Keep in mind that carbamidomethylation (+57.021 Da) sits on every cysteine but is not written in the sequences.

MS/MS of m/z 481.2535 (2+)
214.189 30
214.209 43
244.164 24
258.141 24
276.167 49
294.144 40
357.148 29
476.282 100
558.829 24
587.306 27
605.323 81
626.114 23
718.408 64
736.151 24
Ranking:
1) ENIEK(+72.02)TR - likely, 65%
2) ENLEK(+72.02)TR - unlikely, 25%
Peak assignments (top candidate):
276.167: y2
476.282: y3
587.306: y4-H2O
605.323: y4
718.408: y5

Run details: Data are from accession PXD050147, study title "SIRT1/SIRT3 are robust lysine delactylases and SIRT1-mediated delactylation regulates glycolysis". The sample was sourced from Homo sapiens. The sample: strain: HepG2; material: cells; health: hepatoblastoma; genotype: wild type; extract: lysine lactylation peptide enrichment (pan anti-Kla). Cleavage enzyme: trypsin. Acquisition: HCD on Q Exactive HF.